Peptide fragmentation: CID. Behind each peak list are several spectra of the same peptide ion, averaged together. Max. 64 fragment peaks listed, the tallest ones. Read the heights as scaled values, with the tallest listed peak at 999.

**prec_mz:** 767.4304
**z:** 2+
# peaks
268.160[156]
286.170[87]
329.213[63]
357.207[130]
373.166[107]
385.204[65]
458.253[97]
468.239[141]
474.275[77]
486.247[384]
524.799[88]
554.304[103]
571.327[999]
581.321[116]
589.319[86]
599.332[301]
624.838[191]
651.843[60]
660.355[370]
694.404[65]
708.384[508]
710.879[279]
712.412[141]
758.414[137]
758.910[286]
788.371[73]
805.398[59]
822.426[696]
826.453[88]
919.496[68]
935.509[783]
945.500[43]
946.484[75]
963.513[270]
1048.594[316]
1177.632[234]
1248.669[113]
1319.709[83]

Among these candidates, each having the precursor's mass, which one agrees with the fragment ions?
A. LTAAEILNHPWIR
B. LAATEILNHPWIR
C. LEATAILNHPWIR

Result: A, LTAAEILNHPWIR. Matched fragment ions of the b and y series: 21 for A, 16 for B and 13 for C.

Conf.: 0.99
Interpreted peaks: b3-18 = 268.160 | b3 = 286.170 | a4 = 329.213 | b4 = 357.207 | internal-TAAE = 373.166 | internal-AAEI = 385.204 | a5 = 458.253 | b5-18 = 468.239 | y3 = 474.275 | b5 = 486.247 | y8^2 = 524.799 | y4-17 = 554.304 | y4 = 571.327 | b6-18 = 581.321 | y9^2 = 589.319 | b6 = 599.332 | y10^2 = 624.838 | y11-17^2 = 651.843 | y11^2 = 660.355 | b7-18 = 694.404 | y5 = 708.384 | y12^2 = 710.879 | b7 = 712.412 | prec-18^2 = 758.414 | prec-17^2 = 758.910 | y6-17 = 805.398 | y6 = 822.426 | b8 = 826.453 | y7 = 935.509 | b9-18 = 945.500 | b9-17 = 946.484 | b9 = 963.513 | y8 = 1048.594 | y9 = 1177.632 | y10 = 1248.669 | y11 = 1319.709